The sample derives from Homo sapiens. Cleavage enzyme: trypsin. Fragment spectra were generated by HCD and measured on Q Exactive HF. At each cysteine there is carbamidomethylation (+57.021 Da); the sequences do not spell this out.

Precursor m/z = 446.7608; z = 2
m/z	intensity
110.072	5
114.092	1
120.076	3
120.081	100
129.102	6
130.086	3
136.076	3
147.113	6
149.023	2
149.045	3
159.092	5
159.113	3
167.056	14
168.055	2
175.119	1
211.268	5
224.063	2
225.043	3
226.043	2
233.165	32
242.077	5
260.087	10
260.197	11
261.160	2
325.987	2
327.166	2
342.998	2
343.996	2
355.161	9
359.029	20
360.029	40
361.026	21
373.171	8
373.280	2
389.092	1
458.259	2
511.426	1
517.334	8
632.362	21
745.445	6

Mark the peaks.
120.08 Imm-F, 129.10 y1-H2O+, 130.09 y1-NH3+, 147.11 y1+, 233.17 a2+, 242.08 internal DGS-H2O, 260.09 internal DGS, 260.20 y2+, 261.16 b2+, 373.17 internal LDGS, 373.28 y3+, 517.33 y5+, 632.36 y6+, 745.45 y7+

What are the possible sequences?
FLDGSLLK [0.99]

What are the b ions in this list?
b2.

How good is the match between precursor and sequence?
The theoretical m/z is 446.7606, which gives an error of +0.5 ppm.

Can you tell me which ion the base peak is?
The signal at m/z 120.081 is annotated Imm-F: the immonium ion of phenylalanine.